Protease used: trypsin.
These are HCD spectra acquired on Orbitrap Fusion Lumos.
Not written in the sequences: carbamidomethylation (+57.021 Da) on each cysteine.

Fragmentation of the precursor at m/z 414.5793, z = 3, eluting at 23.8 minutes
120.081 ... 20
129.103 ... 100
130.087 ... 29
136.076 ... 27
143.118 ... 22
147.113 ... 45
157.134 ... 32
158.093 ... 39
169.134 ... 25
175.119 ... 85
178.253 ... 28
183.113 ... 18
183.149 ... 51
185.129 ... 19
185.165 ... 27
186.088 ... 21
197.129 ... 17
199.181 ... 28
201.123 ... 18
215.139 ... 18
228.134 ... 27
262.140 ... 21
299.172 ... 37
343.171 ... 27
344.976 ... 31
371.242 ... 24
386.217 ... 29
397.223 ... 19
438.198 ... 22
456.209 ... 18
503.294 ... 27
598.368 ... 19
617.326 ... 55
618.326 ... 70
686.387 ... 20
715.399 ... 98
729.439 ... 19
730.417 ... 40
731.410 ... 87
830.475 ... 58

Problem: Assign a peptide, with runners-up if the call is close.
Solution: INAIVLDNGGKK
Reliability: 99%

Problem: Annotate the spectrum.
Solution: 147.11 is y1 +K, 503.29 is y5, 618.33 is y6 +D, 731.41 is y7 +L, 830.48 is y8 +V, 228.13 is b2 +IN, 299.17 is b3 +A, 129.10 is y1-H2O, 130.09 is y1-NH3, 371.24 is y4-H2O